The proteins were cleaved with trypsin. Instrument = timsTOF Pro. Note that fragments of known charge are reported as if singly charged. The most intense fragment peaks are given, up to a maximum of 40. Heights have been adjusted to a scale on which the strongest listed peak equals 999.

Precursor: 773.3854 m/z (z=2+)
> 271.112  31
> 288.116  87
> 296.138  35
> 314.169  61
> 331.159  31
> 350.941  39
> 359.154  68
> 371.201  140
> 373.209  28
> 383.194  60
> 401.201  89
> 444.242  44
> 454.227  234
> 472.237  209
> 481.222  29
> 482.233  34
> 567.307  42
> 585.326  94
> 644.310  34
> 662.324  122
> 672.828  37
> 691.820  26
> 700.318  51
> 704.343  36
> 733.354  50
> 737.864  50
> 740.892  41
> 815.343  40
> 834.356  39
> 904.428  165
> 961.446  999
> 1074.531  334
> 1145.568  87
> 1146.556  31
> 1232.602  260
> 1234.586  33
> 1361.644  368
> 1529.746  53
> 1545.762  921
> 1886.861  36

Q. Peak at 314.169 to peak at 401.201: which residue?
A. It works out to 87.032, which fits serine (S) (residue mass 87.032).

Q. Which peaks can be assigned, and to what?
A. 288.116 = internal ESA, 314.169 = b3, 371.201 = y3, 373.209 = a4, 383.194 = b4-H2O, 401.201 = b4, 444.242 = a5, 454.227 = b5-H2O, 472.237 = b5, 481.222 = y9++, 482.233 = y4-NH3, 567.307 = b6-H2O, 585.326 = b6, 644.310 = y5-H2O, 662.324 = y5, 691.820 = b14-NH3++, 733.354 = y6, 737.864 = y14++, 904.428 = y8, 961.446 = y9, 1074.531 = y10, 1145.568 = y11, 1232.602 = y12, 1361.644 = y13, 1545.762 = p

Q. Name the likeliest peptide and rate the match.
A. AIESAIGGNAYQHSK
Reliability: 99%

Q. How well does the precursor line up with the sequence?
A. The calculated m/z is 773.3864, so the error is -1.3 ppm.

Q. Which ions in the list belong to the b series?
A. b3, b4, b5 and b6.

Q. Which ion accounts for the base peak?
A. m/z 961.446 corresponds to y9, i.e. the last 9 residues (GGNAYQHSK), charge 1+.

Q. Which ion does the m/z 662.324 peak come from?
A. The ion y5 gives the peak at m/z 662.324; it corresponds to the last 5 residues (YQHSK), charge 1+.